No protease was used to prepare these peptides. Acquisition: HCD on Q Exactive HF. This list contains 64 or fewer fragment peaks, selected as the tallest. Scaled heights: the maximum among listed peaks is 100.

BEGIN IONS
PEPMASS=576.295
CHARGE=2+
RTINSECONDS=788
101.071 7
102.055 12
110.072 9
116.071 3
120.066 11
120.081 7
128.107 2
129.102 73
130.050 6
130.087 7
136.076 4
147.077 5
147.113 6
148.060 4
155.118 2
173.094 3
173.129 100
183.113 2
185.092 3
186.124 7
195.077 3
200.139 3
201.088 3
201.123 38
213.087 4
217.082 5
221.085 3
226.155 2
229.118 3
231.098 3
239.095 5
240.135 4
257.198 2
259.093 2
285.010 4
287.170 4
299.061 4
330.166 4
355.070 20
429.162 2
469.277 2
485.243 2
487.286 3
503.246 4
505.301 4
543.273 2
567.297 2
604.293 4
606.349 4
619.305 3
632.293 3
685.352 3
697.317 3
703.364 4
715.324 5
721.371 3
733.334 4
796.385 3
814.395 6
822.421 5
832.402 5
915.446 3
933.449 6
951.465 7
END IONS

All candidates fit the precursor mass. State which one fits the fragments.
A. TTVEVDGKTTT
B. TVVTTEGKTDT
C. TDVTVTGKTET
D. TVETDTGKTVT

D
Matched b and y ion counts: 2 for A, 3 for B, 2 for C and 10 for D.

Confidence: very high
Ions assigned: 102.06 [y1-H2O] | 120.07 [y1] | 173.13 [a2] | 183.11 [b2-H2O] | 186.12 [int. GK] | 201.12 [b2] | 213.09 [int. ET-H2O] | 217.08 [int. TD] | 229.12 [int. VE] | 231.10 [int. ET] | 287.17 [int. TGK] | 330.17 [b3] | 487.29 [y5-H2O] | 505.30 [y5] | 567.30 [parent-H2O^2+] | 606.35 [y6] | 703.36 [y7-H2O] | 721.37 [y7] | 814.40 [b8-H2O] | 822.42 [y8] | 832.40 [b8] | 915.45 [b9-H2O] | 933.45 [b9] | 951.47 [y9]